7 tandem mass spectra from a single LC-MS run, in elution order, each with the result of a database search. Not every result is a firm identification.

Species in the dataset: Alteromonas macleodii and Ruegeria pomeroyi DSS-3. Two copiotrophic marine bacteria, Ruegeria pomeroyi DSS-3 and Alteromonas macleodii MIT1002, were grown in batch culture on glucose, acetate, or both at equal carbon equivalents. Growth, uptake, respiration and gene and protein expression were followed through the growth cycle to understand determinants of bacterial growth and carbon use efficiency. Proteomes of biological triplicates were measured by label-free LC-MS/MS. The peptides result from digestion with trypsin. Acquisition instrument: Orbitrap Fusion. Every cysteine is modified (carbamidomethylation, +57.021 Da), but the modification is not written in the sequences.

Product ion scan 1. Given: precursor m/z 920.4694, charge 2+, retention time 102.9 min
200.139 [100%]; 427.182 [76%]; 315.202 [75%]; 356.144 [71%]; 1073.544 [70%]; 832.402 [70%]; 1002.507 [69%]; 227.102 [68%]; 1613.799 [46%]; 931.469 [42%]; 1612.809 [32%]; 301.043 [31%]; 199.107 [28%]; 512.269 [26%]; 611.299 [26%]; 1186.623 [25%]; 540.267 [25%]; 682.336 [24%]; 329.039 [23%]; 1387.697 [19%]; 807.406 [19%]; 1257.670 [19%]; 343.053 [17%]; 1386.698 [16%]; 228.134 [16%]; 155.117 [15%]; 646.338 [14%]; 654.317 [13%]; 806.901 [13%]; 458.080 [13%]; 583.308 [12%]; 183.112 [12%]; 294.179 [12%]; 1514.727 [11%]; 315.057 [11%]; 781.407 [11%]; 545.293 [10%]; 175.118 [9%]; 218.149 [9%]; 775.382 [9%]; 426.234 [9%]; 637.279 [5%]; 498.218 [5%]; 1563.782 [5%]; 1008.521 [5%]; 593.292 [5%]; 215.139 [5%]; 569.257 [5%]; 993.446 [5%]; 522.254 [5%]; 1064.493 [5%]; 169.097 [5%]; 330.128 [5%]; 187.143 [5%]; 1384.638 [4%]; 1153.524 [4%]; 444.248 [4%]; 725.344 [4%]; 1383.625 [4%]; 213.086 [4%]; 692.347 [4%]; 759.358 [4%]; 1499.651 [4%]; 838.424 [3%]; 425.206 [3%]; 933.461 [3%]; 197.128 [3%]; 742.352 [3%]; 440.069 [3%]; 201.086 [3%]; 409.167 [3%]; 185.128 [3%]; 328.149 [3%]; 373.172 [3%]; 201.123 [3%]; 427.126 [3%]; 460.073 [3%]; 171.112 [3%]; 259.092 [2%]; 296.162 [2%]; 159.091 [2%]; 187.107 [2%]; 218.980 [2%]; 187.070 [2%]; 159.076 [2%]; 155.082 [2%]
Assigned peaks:
internal-GE-28: 159.076
internal-PA: 169.097
internal-AV: 171.112
internal-AL: 185.128
internal-GE: 187.070
internal-PE-28: 199.107
a2: 200.139
internal-EA: 201.086
y2-17: 201.123
y2: 218.149
internal-PE: 227.102
b2: 228.134
internal-EE: 259.092
y3: 315.202
internal-TEP: 328.149
internal-EEA: 330.128
internal-PEE: 356.144
y4-18: 426.234
internal-PEEA: 427.182
y4: 444.248
internal-PEEAL: 540.267
y5: 545.293
internal-PEEALA: 611.299
b6-17: 637.279
y6: 646.338
b6: 654.317
y7: 775.382
y16(2+): 806.901
y16(2+) isotope: 807.406
y8: 832.402
b8: 838.424
y9: 931.469
y10: 1002.507
b10: 1008.521
y11: 1073.544
y12: 1186.623
y13: 1257.670
y14: 1386.698
y14 isotope: 1387.697
y16: 1612.809
y16 isotope: 1613.799
Candidate sequences: {"NIPEEALAAVGETTEPAK": 0.99}
PTMs: none
Error: -1.0 ppm
Species: Ruegeria pomeroyi
Precursor neutral mass: 1838.924 Da

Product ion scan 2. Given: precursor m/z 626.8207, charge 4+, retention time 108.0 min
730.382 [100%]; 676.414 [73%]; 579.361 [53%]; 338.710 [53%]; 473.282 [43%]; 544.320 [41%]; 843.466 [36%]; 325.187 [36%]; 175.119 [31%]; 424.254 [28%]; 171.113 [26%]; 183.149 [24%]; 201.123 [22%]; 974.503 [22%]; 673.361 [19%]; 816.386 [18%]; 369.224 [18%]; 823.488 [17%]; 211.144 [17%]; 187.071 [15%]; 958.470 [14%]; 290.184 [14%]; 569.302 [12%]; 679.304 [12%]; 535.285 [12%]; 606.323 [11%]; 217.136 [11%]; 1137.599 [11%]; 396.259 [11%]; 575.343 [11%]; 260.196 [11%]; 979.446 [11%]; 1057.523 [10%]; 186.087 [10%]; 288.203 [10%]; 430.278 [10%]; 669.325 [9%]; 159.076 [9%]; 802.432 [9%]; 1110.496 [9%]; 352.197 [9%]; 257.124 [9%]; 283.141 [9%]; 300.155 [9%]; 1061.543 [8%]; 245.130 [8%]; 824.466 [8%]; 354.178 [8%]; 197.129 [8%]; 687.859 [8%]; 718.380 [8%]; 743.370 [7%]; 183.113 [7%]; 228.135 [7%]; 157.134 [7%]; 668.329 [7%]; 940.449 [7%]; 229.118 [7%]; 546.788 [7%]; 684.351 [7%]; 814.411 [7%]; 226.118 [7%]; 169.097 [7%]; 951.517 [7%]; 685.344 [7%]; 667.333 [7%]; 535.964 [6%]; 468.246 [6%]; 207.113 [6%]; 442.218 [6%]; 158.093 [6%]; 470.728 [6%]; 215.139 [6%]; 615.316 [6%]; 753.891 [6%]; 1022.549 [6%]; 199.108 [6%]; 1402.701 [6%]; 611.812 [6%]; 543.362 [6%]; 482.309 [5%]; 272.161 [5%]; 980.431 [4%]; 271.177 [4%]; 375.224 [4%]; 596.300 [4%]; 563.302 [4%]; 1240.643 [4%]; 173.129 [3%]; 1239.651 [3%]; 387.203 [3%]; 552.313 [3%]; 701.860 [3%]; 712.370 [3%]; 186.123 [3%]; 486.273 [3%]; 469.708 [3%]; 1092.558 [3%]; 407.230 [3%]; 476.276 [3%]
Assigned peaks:
y1-17: 158.093
y1: 175.119
b3: 226.118
internal-AGQ: 257.124
y2-17: 271.177
y2: 288.203
internal-LGE: 300.155
internal-PLN: 325.187
internal-PLNV: 424.254
y4: 473.282
b6-17: 535.285
y5: 544.320
b6: 552.313
y6: 673.361
b13(2+): 684.351
y7-18: 712.370
y7: 730.382
y8: 843.466
y9: 974.503
Candidate sequences: {"GAPLNVPVKDDNFYMLGEAGQIR": 0.99}
PTMs: none
Error: +0.3 ppm
Species: Ruegeria pomeroyi
Precursor neutral mass: 2503.254 Da

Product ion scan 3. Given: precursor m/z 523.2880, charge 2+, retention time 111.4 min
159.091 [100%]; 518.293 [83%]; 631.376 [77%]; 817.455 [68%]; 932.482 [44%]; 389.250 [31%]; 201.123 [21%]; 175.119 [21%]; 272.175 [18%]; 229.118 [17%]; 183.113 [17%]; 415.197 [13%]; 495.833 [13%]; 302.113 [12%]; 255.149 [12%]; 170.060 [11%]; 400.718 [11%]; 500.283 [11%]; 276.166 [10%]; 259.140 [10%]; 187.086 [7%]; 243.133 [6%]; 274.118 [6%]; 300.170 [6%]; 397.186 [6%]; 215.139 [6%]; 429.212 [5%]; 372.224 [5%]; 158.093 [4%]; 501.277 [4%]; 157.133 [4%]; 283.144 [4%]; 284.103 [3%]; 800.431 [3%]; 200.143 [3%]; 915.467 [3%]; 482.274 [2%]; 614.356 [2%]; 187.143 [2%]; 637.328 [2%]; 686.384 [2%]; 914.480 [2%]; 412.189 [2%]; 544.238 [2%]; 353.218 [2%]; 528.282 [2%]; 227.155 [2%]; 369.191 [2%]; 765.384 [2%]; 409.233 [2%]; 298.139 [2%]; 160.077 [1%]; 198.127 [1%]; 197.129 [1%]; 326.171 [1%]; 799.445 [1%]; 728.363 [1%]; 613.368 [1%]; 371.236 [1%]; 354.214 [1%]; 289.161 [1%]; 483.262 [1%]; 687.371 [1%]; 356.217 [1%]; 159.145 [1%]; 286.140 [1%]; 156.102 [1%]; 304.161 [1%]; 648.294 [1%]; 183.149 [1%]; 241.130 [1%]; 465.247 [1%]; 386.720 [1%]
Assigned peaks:
y1-17: 158.093
Imm-W: 159.091
y1: 175.119
internal-LT-28: 187.143
internal-LT-18: 197.129
a2: 201.123
internal-LT: 215.139
b2: 229.118
internal-LE: 243.133
y2-17: 259.140
internal-WL-28: 272.175
internal-DW-28: 274.118
y2: 276.166
internal-WL: 300.170
internal-DW: 302.113
internal-LEL: 356.217
y3-18: 371.236
y3-17: 372.224
y3: 389.250
b3-18: 397.186
y6-17(2+): 400.718
y6(2+): 409.233
b3: 415.197
internal-WLE: 429.212
y4-18: 500.283
y4: 518.293
b4: 528.282
internal-DWLE: 544.238
y5-18: 613.368
y5-17: 614.356
y5: 631.376
y6-18: 799.445
y6-17: 800.431
y6: 817.455
y7-18: 914.480
y7: 932.482
Candidate sequences: {"LDWLELTR": 0.99}
PTMs: none
Error: +1.0 ppm
Species: Ruegeria pomeroyi
Precursor neutral mass: 1044.561 Da

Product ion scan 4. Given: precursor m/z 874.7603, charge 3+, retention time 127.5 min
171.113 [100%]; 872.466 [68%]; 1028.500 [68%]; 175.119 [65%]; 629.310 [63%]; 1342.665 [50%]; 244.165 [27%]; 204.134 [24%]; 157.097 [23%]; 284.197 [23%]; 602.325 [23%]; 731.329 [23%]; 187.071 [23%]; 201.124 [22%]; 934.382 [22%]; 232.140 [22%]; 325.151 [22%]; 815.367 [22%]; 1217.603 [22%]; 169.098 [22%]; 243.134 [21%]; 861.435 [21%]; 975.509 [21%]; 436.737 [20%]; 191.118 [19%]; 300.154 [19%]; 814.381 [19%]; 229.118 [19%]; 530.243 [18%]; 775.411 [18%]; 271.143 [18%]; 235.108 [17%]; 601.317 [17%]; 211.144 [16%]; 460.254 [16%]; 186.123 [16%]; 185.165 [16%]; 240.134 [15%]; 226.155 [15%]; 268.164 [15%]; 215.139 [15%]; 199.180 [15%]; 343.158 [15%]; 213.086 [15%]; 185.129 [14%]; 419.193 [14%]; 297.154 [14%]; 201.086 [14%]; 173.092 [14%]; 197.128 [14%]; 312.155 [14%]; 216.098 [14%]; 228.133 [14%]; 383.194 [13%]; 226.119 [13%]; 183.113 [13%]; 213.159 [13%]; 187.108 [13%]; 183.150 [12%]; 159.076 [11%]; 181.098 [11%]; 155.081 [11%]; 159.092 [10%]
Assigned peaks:
b2: 171.113
y1: 175.119
y2: 232.140
internal-ALD: 300.154
b4-18: 325.151
b4: 343.158
y4: 460.254
y6: 602.325
y9: 861.435
y13: 1217.603
Candidate sequences: {"GIDGQMILASNAAYDAGLTSAAALDGR": 0.90}
PTMs: none
Error: -6.3 ppm
Species: Ruegeria pomeroyi
Precursor neutral mass: 2621.259 Da

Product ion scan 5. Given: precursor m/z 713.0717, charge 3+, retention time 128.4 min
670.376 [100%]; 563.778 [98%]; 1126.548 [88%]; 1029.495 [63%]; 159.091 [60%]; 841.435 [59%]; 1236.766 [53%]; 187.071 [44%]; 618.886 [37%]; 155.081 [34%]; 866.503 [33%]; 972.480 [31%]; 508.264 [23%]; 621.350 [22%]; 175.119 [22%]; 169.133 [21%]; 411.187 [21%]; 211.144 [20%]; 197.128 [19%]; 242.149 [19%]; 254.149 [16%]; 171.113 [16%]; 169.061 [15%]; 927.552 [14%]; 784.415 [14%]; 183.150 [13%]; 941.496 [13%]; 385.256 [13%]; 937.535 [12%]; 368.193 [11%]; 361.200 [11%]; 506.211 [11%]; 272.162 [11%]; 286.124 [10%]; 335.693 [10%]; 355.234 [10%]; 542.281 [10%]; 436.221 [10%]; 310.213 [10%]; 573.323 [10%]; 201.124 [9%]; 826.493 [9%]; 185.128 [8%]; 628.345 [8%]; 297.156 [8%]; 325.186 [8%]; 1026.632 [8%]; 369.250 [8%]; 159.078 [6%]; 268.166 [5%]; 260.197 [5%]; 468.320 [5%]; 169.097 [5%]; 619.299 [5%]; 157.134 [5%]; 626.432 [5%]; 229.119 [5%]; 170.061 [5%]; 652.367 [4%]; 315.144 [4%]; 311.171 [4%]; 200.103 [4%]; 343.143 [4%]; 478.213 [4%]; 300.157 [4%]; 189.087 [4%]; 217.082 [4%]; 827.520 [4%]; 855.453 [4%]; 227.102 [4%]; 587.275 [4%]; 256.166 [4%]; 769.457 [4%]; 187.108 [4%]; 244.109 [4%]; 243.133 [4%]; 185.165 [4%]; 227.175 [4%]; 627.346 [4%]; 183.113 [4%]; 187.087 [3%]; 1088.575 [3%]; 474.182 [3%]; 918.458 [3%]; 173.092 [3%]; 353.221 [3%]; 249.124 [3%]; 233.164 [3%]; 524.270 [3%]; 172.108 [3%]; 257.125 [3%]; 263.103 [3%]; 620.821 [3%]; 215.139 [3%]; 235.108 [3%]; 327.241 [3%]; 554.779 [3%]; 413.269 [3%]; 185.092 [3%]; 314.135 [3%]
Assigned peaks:
Imm-W: 159.091
y1: 175.119
a2: 189.087
b2: 217.082
y3: 385.256
y11(2+): 618.886
y5: 626.432
y8: 927.552
y9: 1026.632
y11: 1236.766
Candidate sequences: {"DTWGAALSVPLVTAELKPLR": 0.90}
PTMs: none
Error: -0.5 ppm
Species: Ruegeria pomeroyi
Precursor neutral mass: 2136.193 Da
Probable co-eluting peptide: EGLPGMGYIFWR/2 at m/z 713.35, with b2 187.071, b3 300.157, y2 361.200, y3 508.264, y4 621.350, y5 784.415, y6 841.435, y7 972.480, y8 1029.495, y9 1126.548

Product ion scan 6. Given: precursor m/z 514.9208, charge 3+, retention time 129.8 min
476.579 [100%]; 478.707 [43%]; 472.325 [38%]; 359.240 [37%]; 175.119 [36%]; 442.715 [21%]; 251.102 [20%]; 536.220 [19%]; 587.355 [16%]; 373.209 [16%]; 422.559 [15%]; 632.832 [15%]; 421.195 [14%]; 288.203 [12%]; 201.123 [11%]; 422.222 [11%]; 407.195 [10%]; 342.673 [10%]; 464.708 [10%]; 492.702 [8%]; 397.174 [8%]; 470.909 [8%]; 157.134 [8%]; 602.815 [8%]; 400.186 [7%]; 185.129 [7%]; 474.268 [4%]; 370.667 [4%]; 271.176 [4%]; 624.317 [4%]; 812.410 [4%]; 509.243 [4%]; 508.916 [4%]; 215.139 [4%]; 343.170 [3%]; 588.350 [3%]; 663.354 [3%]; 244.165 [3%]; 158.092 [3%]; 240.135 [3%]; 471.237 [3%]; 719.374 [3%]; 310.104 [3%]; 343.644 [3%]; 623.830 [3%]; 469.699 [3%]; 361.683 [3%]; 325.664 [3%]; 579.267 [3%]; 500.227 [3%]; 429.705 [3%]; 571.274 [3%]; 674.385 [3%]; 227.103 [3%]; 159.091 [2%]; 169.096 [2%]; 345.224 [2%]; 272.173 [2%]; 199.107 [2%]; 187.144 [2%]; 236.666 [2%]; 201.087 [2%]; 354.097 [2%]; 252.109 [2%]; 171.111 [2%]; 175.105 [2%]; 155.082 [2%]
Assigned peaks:
y1-17: 158.092
y1: 175.119
y2-17: 271.176
y2: 288.203
y3: 359.240
precursor-18(3+): 508.916
precursor-17(3+): 509.243
Candidate sequences: {"INEAANEAADNAALR": 0.60}
Precursor neutral mass: 1541.741 Da

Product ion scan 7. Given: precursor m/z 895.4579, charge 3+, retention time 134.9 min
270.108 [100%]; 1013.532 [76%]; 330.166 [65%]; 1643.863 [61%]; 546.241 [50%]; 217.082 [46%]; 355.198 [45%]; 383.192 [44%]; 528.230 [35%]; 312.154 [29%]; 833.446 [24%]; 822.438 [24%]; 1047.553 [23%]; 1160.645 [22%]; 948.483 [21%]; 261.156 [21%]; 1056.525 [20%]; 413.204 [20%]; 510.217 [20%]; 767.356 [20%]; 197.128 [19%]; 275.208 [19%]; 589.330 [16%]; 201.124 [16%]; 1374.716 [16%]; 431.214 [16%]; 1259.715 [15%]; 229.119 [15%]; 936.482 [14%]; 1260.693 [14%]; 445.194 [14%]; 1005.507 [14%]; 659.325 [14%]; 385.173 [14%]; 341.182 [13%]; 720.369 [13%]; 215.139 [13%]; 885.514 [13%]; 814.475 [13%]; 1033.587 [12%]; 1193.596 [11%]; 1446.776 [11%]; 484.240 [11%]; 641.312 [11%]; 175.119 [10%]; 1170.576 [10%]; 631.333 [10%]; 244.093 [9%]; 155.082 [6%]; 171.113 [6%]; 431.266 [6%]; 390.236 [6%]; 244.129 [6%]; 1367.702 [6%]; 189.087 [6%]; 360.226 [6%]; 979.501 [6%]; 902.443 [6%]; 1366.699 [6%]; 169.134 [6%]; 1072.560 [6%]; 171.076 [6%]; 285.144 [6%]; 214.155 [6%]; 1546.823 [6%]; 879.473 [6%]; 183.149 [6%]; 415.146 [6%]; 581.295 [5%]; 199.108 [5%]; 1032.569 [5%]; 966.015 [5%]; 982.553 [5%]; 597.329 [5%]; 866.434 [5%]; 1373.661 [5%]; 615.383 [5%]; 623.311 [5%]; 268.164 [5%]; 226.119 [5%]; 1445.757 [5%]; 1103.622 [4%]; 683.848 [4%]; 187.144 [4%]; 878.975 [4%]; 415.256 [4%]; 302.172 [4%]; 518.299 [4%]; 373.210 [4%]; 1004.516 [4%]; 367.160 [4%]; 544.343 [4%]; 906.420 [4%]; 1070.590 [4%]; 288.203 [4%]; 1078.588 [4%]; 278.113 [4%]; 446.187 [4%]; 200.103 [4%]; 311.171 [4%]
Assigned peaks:
internal-PG: 155.082
internal-PT-28: 171.113
internal-LT-28: 187.144
a2: 189.087
internal-LT-18: 197.128
internal-PT: 199.108
internal-AQ: 200.103
internal-DL-28: 201.124
internal-LT: 215.139
b2: 217.082
internal-DL: 229.119
internal-QD: 244.093
internal-DK: 244.129
internal-IPG: 268.164
internal-PGD: 270.108
y2: 275.208
a3: 302.172
b3-18: 312.154
b3: 330.166
y3-17: 373.210
internal-DIPG: 383.192
internal-PTAD: 385.173
y3: 390.236
b4-18: 413.204
b4: 431.214
internal-DLTD: 445.194
internal-PTADV: 484.240
y4: 518.299
b5-18: 528.230
b5: 546.241
internal-PGDLPT: 581.295
y5: 589.330
internal-PTADVL: 597.329
a6: 631.333
b6-18: 641.312
b6: 659.325
y6: 720.369
y15(2+): 822.438
y7: 833.446
y16(2+): 878.975
y16(2+) isotope: 879.473
y17(2+): 936.482
y8: 948.483
y19-18(2+): 1004.516
y19(2+): 1013.532
y9: 1047.553
y10: 1160.645
y11: 1259.715
y12: 1374.716
y13: 1445.757
y14: 1546.823
y15: 1643.863
Candidate sequences: {"TDLTDIPGDLPTADVLVDLMAQDKK": 0.99}
PTMs: none
Error: -4.0 ppm
Species: Ruegeria pomeroyi
Precursor neutral mass: 2683.352 Da
Probable co-eluting peptide: TGLSIGDFDVIESNEAFAAQALAVNK/3 at m/z 894.12, with y2 261.156, y3 360.226, y5 544.343, y6 615.383, y8 814.475, y9 885.514, b9 906.420, y11 1103.622